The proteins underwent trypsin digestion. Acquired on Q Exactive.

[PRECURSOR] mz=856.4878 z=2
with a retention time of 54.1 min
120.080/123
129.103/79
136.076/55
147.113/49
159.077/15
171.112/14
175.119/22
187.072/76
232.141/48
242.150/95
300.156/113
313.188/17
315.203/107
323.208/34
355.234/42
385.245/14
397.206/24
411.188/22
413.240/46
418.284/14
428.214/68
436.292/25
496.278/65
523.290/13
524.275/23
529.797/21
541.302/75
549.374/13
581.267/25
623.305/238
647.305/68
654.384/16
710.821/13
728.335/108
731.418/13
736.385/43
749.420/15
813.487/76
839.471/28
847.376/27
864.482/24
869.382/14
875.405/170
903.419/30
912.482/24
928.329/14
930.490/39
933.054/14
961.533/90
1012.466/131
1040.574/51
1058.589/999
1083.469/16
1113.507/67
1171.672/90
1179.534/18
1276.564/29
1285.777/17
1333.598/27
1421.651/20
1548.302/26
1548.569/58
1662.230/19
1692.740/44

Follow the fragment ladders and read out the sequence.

Given a precursor m/z of 856.4878 and a charge of 2+, the neutral mass equals 1710.961 Da.

y series (read from the C-terminus; start 19.018, water plus a proton):
y1 147.113: +128.095 = K
y3 397.206: +250.093 = perhaps S + Y (order unknown)
y5 623.305: +226.099 = perhaps E + P (order unknown)
y6 736.385: +113.080 = L/I
y7 864.482: +128.097 = K
y8 961.533: +97.051 = P
y9 1058.589: +97.056 = P
y10 1171.672: +113.083 = L/I
MH+ - last y ion: 540.30 = an unread stretch

b series | from N-terminus | start H+ (1.007):
b? 187.072: +186.065 = perhaps W, or A + D, or E + G (order unknown)
b? 300.156: +113.084 = L/I
b? 428.214: +128.058 = Q
b? 541.302: +113.088 = L/I
b? 654.384: +113.082 = L/I

These steps get as far as (186.065 Da)LQLLPPKL(226.099 Da)(250.093 Da)K, leaving the gaps open. I and L are not distinguished.

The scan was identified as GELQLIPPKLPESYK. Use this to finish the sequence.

Gap 186.065 -> GE (186.064)
Gap 226.099 -> PE (226.095)
Gap 250.093 -> SY (250.095)
Its calculated mass is 1710.956 Da, and the precursor gives 1710.961.

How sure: 99%
Assigned peaks:
ion	m/z
y1-H2O	129.103
Y immonium	136.076
y1	147.113
a2	159.077
b2	187.072
internal LQ	242.150
b3	300.156
internal PPK	323.208
internal LQL	355.234
y3	397.206
b4-NH3	411.188
b4	428.214
internal IPPK	436.292
b5-H2O	523.290
b5-NH3	524.275
y9++	529.797
b5	541.302
y5	623.305
b6	654.384
y6	736.385
y7	864.482
y8	961.533
y9-H2O	1040.574
y9	1058.589
y10	1171.672
Probable second peptide in the scan: GSFSGYTHFFGYEGR (2+, m/z 856.38): y1 175.119, y2 232.141, y5 581.267, y6 728.335, y7 875.405, y8 1012.466, y9 1113.507, y11 1333.598